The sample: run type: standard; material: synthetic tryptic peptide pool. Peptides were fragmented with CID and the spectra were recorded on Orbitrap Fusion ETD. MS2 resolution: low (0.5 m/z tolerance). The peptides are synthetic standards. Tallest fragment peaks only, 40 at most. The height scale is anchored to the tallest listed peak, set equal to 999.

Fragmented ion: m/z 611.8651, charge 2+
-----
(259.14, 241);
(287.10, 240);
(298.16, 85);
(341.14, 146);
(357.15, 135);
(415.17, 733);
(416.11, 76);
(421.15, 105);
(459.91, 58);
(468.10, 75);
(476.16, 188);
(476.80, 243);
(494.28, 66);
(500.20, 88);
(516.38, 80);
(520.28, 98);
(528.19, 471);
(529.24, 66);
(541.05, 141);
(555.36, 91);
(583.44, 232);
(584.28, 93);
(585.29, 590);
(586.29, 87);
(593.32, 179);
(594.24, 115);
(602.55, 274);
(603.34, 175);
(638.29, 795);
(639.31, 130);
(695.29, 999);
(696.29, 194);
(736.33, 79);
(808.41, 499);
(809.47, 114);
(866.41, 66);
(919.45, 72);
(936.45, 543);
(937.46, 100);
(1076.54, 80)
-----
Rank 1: [+26.0157]-LFQLGPPSPLK
Probability correct: 80%
Precursor neutral mass: 1221.716 Da
Assignments: a2 (259.14); b2 (287.10); y3 (357.15); b3 (415.17); b3 isotope (416.11); y9-H2O²⁺ (459.91); a4 (500.20); b4 (528.19); b4 isotope (529.24); b5 (585.29); b5 isotope (586.29); y6 (638.29); y6 isotope (639.31); y7 (695.29); y7 isotope (696.29); y8 (808.41); y8 isotope (809.47); b8 (866.41); y9-NH3 (919.45); y9 (936.45); y9 isotope (937.46); b10 (1076.54)